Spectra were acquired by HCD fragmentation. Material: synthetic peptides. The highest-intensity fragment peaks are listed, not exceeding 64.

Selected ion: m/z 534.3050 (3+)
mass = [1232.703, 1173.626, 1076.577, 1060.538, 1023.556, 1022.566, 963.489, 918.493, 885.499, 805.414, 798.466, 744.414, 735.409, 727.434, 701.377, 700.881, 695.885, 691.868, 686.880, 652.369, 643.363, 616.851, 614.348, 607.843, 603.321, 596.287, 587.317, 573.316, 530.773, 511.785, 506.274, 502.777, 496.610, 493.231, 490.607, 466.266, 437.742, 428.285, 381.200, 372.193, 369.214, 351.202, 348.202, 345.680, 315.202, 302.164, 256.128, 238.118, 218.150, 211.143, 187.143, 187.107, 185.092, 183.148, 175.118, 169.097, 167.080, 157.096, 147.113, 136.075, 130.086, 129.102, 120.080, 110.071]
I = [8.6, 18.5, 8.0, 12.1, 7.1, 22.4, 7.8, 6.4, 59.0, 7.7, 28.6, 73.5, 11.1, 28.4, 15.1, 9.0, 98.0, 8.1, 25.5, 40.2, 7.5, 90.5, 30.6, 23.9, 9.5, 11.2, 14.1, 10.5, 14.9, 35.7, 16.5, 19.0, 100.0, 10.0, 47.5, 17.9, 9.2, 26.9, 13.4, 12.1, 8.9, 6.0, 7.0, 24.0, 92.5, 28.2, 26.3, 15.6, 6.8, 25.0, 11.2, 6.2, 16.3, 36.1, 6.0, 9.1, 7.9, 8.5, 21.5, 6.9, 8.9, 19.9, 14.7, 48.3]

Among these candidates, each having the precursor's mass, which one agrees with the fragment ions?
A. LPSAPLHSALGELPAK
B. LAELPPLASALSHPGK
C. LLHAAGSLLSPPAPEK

The peptide is LPSAPLHSALGELPAK (A). Matched b and y ions by option: 21 for A, 2 for B and 3 for C.

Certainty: 0.99
Fragment assignments:
ion	m/z
y(1)	147.113
y(2)	218.150
y(3)	315.202
y(4)	428.285
y(6)	614.348
y(7)	727.434
y(8)	798.466
y(9)	885.499
y(10)	1022.566
y(10)++	511.785
y(12)	1232.703
y(12)++	616.851
y(13)++	652.369
y(14)++	695.885
y(15)++	744.414
y(15)+++	496.610
b(2)	211.143
b(4)	369.214
b(5)	466.266
b(9)++	437.742
b(12)	1173.626
b(12)++	587.317
y(1)-H2O	129.102
y(1)-NH3	130.086
y(10)-H2O++	502.777
y(12)-H2O++	607.843
y(13)-H2O++	643.363
y(14)-H2O++	686.880
y(15)-H2O++	735.409
b(4)-H2O	351.202
a(2)	183.148
internal PS-CO	157.096
internal PS-H2O	167.080
internal AP	169.097
internal PS	185.092
internal PSA-H2O	238.118
internal PSA	256.128
internal PLH	348.202
internal PLHSA	506.274
internal PSAPLH	603.321
H immonium	110.071